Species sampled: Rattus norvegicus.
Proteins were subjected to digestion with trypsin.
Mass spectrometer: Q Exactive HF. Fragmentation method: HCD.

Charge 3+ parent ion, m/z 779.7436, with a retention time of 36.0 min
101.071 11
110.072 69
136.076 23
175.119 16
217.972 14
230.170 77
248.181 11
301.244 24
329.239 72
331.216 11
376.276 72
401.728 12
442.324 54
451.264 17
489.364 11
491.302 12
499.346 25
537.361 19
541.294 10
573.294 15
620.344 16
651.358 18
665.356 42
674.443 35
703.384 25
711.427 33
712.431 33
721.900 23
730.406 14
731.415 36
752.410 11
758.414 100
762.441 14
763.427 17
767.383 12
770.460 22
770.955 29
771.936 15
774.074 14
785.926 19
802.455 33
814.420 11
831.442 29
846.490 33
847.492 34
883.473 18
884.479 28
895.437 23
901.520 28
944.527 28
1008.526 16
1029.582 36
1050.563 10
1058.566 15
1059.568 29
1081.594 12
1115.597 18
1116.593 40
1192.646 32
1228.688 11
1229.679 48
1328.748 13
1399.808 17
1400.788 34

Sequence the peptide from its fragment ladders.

Converting the precursor at m/z 779.7436 (3+) to neutral mass gives 2336.209 Da.

y ladder, read from the C-terminal end, beginning with water plus a proton (19.018):
y1 376.276: +357.258 = K(+229.16)
y2 491.302: +115.026 = D
y3 620.344: +129.042 = E
y4 767.383: +147.039 = M(+15.99)
y5 895.437: +128.054 = Q
y6 1008.526: +113.089 = L/I
Interval from the last y ion to the full peptide (MH+): 1328.69 = a gap of unknown composition

Stepping through the b ions from the N-terminus, beginning from a proton (1.007):
b1 331.216: +330.209 = T with the terminal +229.16
b? 731.415: +400.199 = a gap of unknown composition
b? 802.455: +71.040 = A
b? 901.520: +99.065 = V
b? 1029.582: +128.062 = Q
b? 1192.646: +163.064 = Y

From b 1192.646, y 1008.526 and the neutral mass: 137.05 = H

From these steps alone: [+229.1629]-T{400.199}AVQYHLQM[+15.9949]EDK[+229.1629]. Mass does not tell L from I, so L stands for either.

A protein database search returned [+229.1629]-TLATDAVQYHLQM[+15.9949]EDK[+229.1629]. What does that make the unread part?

LATD weighs 400.196, for the gap of 400.199.
Its calculated mass is 2336.209 Da, and the precursor gives 2336.209.

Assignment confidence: 99%
Matched peaks:
imm Q	101.071
imm H	110.072
imm Y	136.076
intact tag	230.170
b1	331.216
y1	376.276
y2	491.302
y7-CH4SO++	541.294
y7++	573.294
y3	620.344
b10++	665.356
y4-CH4SO	703.384
b11++	721.900
b5	731.415
precursor-CH4SO+++	758.414
y4	767.383
precursor-NH3+++	774.074
b12++	785.926
b6	802.455
y5-CH4SO	831.442
y5	895.437
b7	901.520
y6-CH4SO	944.527
y6	1008.526
b8	1029.582
y7-CH4SO	1081.594
b9	1192.646
Looks chimeric with: [+229.1629]-VLGPDGDANLK[+229.1629]/2 at m/z 778.96, with b2 442.324, y2 489.364, b3 499.346, y4 674.443, b5 711.427, y6 846.490, b7 883.473, y8 1058.566, y9 1115.597